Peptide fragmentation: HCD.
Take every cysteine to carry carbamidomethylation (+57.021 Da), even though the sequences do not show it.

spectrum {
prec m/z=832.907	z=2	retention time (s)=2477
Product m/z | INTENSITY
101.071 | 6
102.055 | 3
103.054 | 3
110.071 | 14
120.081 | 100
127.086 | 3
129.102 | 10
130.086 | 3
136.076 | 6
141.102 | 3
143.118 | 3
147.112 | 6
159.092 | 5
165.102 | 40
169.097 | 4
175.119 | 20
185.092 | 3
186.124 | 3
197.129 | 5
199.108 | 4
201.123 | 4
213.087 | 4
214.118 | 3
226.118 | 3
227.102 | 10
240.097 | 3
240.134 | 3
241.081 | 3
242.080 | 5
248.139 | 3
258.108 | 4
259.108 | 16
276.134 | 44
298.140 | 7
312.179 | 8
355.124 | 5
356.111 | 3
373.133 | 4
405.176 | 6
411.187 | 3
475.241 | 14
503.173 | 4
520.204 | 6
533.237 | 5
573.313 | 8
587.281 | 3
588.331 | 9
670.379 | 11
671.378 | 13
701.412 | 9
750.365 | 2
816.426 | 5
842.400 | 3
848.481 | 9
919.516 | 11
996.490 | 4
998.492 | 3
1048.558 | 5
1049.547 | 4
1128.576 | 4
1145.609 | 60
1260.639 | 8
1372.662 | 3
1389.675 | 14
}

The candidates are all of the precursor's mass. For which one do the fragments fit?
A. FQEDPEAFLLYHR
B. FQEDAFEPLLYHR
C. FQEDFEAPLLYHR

It's A: FQEDPEAFLLYHR. How many b and y ions match? 15 for A, 12 for B and 12 for C.

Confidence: 99%
Ion assignments: imm(F) at 120.081, y9 at 1145.609, b2 at 276.134, y1 at 175.119, b2-NH3 at 259.108, y3 at 475.241, y11 at 1389.675, imm(H) at 110.071, int(PEAFLL) at 671.378, y7 at 919.516, int(PE) at 227.102, y6 at 848.481, y4 at 588.331, y5 at 701.412, y10 at 1260.639, y2 at 312.179, y9 2+ at 573.313, int(PEA) at 298.140, imm(Y) at 136.076, b4 at 520.204, b3 at 405.176, imm(Q) at 101.071, y8 at 1048.558, int(QED-H2O) at 355.124, int(QED) at 373.133, b4-NH3 at 503.173, int(PE-CO) at 199.108, int(QE) at 258.108, y9-NH3 at 1128.576, int(DP) at 213.087, int(QE-H2O) at 240.097, a2 at 248.139, int(DP-CO) at 185.092, y11-NH3 at 1372.662, imm(E) at 102.055, y12-H2O 2+ at 750.365